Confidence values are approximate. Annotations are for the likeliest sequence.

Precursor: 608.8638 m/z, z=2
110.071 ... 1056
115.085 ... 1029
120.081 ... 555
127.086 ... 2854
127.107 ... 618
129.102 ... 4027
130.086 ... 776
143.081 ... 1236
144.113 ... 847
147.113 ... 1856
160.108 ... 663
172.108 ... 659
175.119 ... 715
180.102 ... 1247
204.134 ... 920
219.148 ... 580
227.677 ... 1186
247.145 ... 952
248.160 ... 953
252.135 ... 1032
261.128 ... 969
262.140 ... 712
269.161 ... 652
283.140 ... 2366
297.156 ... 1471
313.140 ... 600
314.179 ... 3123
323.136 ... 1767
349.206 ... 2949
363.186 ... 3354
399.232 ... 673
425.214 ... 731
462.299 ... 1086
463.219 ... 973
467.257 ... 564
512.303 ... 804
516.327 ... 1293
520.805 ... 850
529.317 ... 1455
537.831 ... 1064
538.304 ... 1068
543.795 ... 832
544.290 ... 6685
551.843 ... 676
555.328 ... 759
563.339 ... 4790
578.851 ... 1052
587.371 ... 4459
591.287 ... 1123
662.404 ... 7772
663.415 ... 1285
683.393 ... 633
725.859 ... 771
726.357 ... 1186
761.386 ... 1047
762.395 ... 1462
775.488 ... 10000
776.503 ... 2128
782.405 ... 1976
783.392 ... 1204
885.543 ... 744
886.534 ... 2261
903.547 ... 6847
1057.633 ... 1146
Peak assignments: 775.488 y7, 662.404 y6, 903.547 y8, 563.339 y5, 129.102 y1-H2O, 314.179 b3, 349.206 y3, 886.534 y8-NH3, 147.113 y1, 297.156 b3-NH3, 529.317 y9-NH3++, 143.081 b2, 1057.633 y9-NH3, 462.299 y4, 538.304 b5-NH3, 537.831 y9++, 115.085 a2, 248.160 y2, 130.086 y1-NH3, 555.328 b5, 885.543 y8-H2O, 425.214 b4-NH3, 269.161 b5-H2O++
Suggested sequence: AAK(+43.01)QLVTITTK
Est. probability: 90%
PTMs: carbamylation on K3
Chemical formula: C53H97N15O17
Explained intensity: 51%
Backbone bonds with an ion: 9 of 10
Protein's organism: Homo sapiens
Observed mass: 1215.713 Da

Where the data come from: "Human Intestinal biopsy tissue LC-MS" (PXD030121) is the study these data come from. Sample origin: Homo sapiens. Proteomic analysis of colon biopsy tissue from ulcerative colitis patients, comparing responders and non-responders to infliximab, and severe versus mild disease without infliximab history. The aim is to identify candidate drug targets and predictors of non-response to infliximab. Recorded for this sample: material: colon biopsy tissue; clinical group: severe ulcerative colitis; treatment: none (no infliximab history). The proteins underwent trypsin digestion. These are HCD spectra acquired on Orbitrap Exploris 480.